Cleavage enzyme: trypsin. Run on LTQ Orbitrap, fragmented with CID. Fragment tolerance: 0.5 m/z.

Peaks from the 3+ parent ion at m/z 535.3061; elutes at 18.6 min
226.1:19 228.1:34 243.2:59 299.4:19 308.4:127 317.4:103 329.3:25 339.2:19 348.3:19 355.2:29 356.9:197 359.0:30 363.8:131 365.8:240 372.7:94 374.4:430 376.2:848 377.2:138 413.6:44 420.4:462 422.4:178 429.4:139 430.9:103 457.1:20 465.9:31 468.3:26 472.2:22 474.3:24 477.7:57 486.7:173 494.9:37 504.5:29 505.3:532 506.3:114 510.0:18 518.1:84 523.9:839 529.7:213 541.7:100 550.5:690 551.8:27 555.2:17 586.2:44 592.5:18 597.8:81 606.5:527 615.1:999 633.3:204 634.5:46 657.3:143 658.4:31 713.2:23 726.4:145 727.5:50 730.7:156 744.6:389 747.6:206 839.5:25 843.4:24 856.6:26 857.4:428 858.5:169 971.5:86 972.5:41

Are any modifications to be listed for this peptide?
Yes. To be listed: a TMT 6/10/11-plex tag on the N-terminus and a TMT 6/10/11-plex tag on K10.

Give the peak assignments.
y(3)^2+ at 317.4, b(5)-H2O^2+ at 363.8, b(5)^2+ at 372.7, y(4)^2+ at 374.4, y(1) at 376.2, y(1) 13C at 377.2, b(6)-H2O^2+ at 420.4, b(6)^2+ at 429.4, y(5)^2+ at 430.9, b(2) at 472.2, y(6)^2+ at 474.3, b(7)^2+ at 486.7, y(2) at 505.3, y(2) 13C at 506.3, b(8)^2+ at 550.5, b(3) at 586.2, b(9)^2+ at 615.1, y(3) at 633.3, y(3) 13C at 634.5, b(4) at 657.3, b(4) 13C at 658.4, b(5)-H2O at 726.4, b(5)-H2O 13C at 727.5, b(6)-H2O at 839.5, y(5)-NH3 at 843.4, b(6) at 857.4, b(6) 13C at 858.5, b(7) at 971.5, b(7) 13C at 972.5

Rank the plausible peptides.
{"[TMT6plex]-EINASLNQEK[TMT6plex]": "99%"}

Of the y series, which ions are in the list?
y1, y2, y3, y4, y5 and y6.

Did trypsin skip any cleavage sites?
No, none.

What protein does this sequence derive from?
Centromere protein F (CENPF, P49454), residues 981 to 990.